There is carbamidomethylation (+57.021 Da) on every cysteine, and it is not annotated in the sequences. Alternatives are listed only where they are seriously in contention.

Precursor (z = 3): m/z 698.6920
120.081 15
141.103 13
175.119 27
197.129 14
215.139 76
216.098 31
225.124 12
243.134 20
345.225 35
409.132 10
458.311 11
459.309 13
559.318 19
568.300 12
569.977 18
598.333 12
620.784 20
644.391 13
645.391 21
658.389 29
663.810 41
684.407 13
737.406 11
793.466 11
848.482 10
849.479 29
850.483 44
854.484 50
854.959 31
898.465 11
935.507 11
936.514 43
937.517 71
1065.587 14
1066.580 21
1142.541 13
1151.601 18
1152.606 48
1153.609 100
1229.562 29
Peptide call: GDVDPHQLLQDPVVAEIAR and a sodium ion in place of a proton (+21.982 Da), position not fixed by the fragments
Match confidence: 0.40
Observed mass: 2093.054 Da
Peak annotations: y1+ at 175.119; y5+ at 559.318; y6+ at 658.389; b4+ at 409.132; b11++ at 620.784

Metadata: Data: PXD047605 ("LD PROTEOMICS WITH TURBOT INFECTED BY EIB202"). The sample analysed here came from Scophthalmus maximus. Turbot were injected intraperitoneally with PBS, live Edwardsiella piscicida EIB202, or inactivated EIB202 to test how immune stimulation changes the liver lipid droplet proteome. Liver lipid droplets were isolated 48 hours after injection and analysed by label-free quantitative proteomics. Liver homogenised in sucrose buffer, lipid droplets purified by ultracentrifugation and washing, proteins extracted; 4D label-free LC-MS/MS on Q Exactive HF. The sample: material: liver lipid droplets; time: 48 hours post-injection; treatment: PBS injection (control). Digested with trypsin. Mass spectrometer Q Exactive HF, fragmentation HCD.